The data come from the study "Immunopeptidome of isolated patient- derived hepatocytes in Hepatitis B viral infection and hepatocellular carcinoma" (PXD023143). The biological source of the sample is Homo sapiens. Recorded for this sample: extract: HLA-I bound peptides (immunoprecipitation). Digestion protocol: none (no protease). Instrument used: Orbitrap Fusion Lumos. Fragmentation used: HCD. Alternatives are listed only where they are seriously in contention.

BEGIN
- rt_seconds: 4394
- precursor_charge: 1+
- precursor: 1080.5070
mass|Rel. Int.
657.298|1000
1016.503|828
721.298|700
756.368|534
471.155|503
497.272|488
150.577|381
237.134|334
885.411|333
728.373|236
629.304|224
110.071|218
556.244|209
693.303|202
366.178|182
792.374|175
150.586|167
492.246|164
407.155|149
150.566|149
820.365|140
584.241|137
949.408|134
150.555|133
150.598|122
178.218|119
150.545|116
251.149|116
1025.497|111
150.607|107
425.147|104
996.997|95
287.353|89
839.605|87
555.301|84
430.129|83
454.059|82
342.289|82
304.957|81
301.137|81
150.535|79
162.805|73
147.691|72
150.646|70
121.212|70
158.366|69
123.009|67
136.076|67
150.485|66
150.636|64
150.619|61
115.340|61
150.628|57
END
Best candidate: [-17.0265]-QPM[+15.9949]DIHVEL
Confidence: very strong, 99%
Modified residues: cyclisation to pyroglutamate on the N-terminus and oxidation on M3 | Formula: C47H73N11O16S | Matched intensity: 58% | Backbone bonds with an ion: 5 of 8 | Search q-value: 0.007 | Residues the ladder does not order: Q1-D4
Ion assignments: b6-CH4SO 657.298, precursor-CH4SO 1016.503, b6 721.298, b7-CH4SO 756.368, b4 471.155, y4 497.272, b8-CH4SO 885.411, immonium H 110.071, a5 556.244, a6 693.303, internal DIH 366.178, a7 792.374, b4-CH4SO 407.155, b7 820.365, b5 584.241, b8 949.408